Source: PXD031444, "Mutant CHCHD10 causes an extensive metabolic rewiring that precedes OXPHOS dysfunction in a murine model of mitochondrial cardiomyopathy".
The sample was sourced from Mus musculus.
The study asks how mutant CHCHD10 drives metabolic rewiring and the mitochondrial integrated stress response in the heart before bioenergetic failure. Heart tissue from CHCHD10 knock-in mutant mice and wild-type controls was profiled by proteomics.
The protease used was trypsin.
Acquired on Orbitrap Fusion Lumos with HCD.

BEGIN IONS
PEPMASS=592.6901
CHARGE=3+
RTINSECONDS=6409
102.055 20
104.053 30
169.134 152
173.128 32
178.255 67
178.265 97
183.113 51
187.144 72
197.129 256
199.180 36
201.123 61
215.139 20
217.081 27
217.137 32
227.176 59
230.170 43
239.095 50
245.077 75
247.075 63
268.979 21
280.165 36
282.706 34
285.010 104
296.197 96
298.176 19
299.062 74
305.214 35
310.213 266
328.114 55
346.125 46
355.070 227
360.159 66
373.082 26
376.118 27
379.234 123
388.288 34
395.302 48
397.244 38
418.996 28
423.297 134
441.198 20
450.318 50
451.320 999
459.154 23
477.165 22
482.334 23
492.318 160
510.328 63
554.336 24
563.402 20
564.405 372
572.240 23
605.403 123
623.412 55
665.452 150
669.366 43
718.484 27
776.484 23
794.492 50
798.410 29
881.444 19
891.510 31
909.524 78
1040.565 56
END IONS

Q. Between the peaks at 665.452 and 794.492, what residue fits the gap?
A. Observed 129.040, residue mass 129.043, matched to glutamate (E).

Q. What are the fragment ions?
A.
451.320: y1 +K(+304.21)
564.405: y2 +L
282.706: y2++
665.452: y3 +T
794.492: y4 +E
909.524: y5 +D
1040.565: y6 +M
201.123: b2 +IS
510.328: b5 +LPV
623.412: b6 +I
776.484: y4-H2O
891.510: y5-H2O
183.113: b2-H2O
296.197: b3-H2O
492.318: b5-H2O
605.403: b6-H2O
718.484: b7-H2O
173.128: a2
482.334: a5
169.134: internal PV-CO
187.144: internal TL-CO
197.129: internal PV
199.180: internal IL-CO
215.139: internal TL
217.081: internal DE-CO
227.176: internal IL
245.077: internal DE
247.075: internal MD
280.165: internal SLP-H2O
298.176: internal SLP
310.213: internal LPV
328.114: internal DET-H2O
346.125: internal DET
360.159: internal LMD
376.118: internal MDE
397.244: internal SLPV
423.297: internal LPVI
477.165: internal MDET
554.336: internal PVILM
669.366: internal PVILMD
102.055: immonium E
104.053: immonium M
305.214: intact tag

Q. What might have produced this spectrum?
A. ISLPVILMDETLK(+304.21)
P(correct): 99%

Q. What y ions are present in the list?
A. y1, y2, y3, y4, y5 and y6.

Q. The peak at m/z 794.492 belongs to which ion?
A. m/z 794.492, ion y4, the last 4 residues (ETLK), charge 1+.

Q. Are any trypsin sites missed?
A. Zero.